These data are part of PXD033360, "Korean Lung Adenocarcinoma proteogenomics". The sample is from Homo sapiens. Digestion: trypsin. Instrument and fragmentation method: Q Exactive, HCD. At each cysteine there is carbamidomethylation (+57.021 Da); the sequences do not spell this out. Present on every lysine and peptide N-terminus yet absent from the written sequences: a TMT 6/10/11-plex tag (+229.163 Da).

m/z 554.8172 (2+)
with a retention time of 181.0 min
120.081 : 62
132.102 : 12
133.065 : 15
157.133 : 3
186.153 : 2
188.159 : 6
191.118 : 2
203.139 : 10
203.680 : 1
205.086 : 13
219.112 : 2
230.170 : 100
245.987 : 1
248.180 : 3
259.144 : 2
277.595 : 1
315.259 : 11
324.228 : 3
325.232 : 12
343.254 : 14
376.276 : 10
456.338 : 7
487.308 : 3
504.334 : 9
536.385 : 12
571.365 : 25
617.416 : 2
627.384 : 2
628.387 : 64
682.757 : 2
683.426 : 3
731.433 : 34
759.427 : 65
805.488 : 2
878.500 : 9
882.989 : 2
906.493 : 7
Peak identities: whole tag = 230.170; b(5) = 759.427; b(4) = 628.387; Imm-F = 120.081; a(5) = 731.433; b(3) = 571.365; b(1) = 343.254; y(1) = 132.102; a(1) = 315.259; y(2) = 203.139; a(6) = 878.500; b(2) = 456.338; b(6) = 906.493; int(FA-CO) = 191.118; int(FA) = 219.112
Plausible peptides:
- ILDGMFAI, 0.99
Modifications: only the fixed ones
Formula: C49[13C]4H86N9[15N]O13S
Theoretical neutral mass: 1107.6201 Da
Cleavages seen: 7 of 7
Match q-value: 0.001
Source protein: Histidine--tRNA ligase, cytoplasmic (HARS1, P12081)
Organism: Homo sapiens
Peptide ends: one end was not made by the enzyme
Stretches of unproven order: none